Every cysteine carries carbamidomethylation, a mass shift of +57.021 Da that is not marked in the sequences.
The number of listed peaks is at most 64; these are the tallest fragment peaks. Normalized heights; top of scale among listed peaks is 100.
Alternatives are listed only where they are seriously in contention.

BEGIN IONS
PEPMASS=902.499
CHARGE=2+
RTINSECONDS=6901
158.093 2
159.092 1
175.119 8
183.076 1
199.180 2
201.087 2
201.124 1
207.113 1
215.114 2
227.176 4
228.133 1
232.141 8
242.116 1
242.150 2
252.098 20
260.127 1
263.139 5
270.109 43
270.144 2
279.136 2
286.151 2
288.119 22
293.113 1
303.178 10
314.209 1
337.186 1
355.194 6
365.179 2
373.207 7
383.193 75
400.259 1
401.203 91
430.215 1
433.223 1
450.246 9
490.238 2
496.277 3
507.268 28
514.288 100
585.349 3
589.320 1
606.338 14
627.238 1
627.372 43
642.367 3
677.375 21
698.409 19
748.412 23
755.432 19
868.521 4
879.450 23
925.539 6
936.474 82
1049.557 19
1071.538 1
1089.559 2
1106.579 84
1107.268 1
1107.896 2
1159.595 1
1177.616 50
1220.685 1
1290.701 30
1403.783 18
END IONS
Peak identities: 158.09 (y1-NH3); 175.12 (y1); 183.08 (b2-H2O); 199.18 (II-CO internal); 201.09 (b2); 201.12 (SI internal); 215.11 (y2-NH3); 227.18 (II internal); 228.13 (GLG internal); 232.14 (y2); 242.15 (LAG internal); 260.13 (a3); 270.11 (b3-H2O); 286.15 (y3-NH3); 288.12 (b3); 303.18 (y3); 314.21 (SII internal); 373.21 (a4); 383.19 (b4-H2O); 401.20 (b4); 433.22 (y4-NH3); 450.25 (y4); 490.24 (y5-NH3); 496.28 (b5-H2O); 507.27 (y5); 514.29 (b5); 606.34 (y6); 627.37 (b6); 677.38 (y7); 698.41 (b7); 748.41 (y8); 755.43 (b8); 868.52 (b9); 879.45 (y9); 925.54 (b10); 936.47 (y10); 1049.56 (y11); 1089.56 (y12-NH3); 1106.58 (y12); 1177.62 (y13); 1290.70 (y14); 1403.78 (y15)
Proposed sequence: (ac)-ASSIILAGLGMAAVGFAGR
Est. probability: 0.90
Modifications: acetylation on the N-terminus
Elemental formula: C80H134N22O23S
Calculated monoisotopic mass: 1802.9713 Da
Backbone bonds with an ion: 17 of 18
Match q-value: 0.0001
Protein's organism: Bombyx mori
Order taken from the database: A1-S2

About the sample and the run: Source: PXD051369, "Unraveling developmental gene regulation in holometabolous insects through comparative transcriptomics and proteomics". Taxon: Bombyx mori. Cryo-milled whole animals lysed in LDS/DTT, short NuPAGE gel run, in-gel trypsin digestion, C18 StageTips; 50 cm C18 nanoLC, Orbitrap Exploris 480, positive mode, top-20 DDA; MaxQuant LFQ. Recorded for this sample: material: whole animal; time: egg, freshly laid (white); stage: egg. Proteins were subjected to digestion with trypsin. Instrument: Orbitrap Exploris 480 (fragmentation by HCD).